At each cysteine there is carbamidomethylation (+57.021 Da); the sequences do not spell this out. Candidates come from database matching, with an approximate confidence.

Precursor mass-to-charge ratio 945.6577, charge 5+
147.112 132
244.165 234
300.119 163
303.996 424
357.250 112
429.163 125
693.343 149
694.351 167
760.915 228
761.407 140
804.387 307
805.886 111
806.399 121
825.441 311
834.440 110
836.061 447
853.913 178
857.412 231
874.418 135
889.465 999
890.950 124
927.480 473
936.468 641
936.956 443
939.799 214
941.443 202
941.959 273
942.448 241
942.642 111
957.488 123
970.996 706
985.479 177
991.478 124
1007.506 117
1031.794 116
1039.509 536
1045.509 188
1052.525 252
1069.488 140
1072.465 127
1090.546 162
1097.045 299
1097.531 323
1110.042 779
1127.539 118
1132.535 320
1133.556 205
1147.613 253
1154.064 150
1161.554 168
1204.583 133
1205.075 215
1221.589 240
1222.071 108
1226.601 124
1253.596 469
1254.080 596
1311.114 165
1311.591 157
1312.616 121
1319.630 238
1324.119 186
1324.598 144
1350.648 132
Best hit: RIEVEQALAHPYLEQYYDPSDEPVAEAPFKFDM[Oxidation]ELDDLPK
Conf.: highly likely
Chemical formula: C214H315N49O70S | Theoretical neutral mass: 4723.2316 Da | Error: +4.3 ppm | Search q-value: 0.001 | Protein: Mitogen-activated protein kinase 1 (MAPK1, P46196) | Protein positions: 301-340 | Measured neutral mass: 4723.252 Da
Fragment annotation:
147.112 132 y(1)
244.165 234 y(2)
300.119 163 int(DPS)
303.996 424 unassigned
357.250 112 y(3)
429.163 125 int(PSDE)
693.343 149 y(18)(3+)
694.351 167 unassigned
760.915 228 b(13)(2+)
761.407 140 unassigned
804.387 307 unassigned
805.886 111 y(13)(2+)
806.399 121 unassigned
825.441 311 b(14)(2+)
834.440 110 unassigned
836.061 447 y(22)(3+)
853.913 178 unassigned
857.412 231 unassigned
874.418 135 y(23)(3+)
889.465 999 b(15)(2+)
890.950 124 unassigned
927.480 473 unassigned
936.468 641 unassigned
936.956 443 unassigned
939.799 214 unassigned
941.443 202 y(16)(2+)
941.959 273 unassigned
942.448 241 unassigned
942.642 111 unassigned
957.488 123 unassigned
970.996 706 b(16)(2+)
985.479 177 unassigned
991.478 124 unassigned
1007.506 117 y(18)-CH4SO(2+)
1031.794 116 unassigned
1039.509 536 y(18)(2+)
1045.509 188 unassigned
1052.525 252 b(17)(2+)
1069.488 140 unassigned
1072.465 127 unassigned
1090.546 162 unassigned
1097.045 299 unassigned
1097.531 323 unassigned
1110.042 779 b(18)(2+)
1127.539 118 unassigned
1132.535 320 unassigned
1133.556 205 unassigned
1147.613 253 b(10)
1154.064 150 unassigned
1161.554 168 y(20)(2+)
1204.583 133 unassigned
1205.075 215 y(21)(2+)
1221.589 240 y(22)-CH4SO(2+)
1222.071 108 unassigned
1226.601 124 unassigned
1253.596 469 y(22)(2+)
1254.080 596 unassigned
1311.114 165 y(23)(2+)
1311.591 157 unassigned
1312.616 121 unassigned
1319.630 238 unassigned
1324.119 186 b(22)(2+)
1324.598 144 unassigned
1350.648 132 unassigned

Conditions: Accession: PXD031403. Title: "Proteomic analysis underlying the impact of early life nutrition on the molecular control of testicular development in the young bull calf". Sample source (organism): Bos taurus. The sample: material: testes parenchyma. The peptides result from digestion with trypsin. Fragment spectra were generated by HCD and measured on Q Exactive.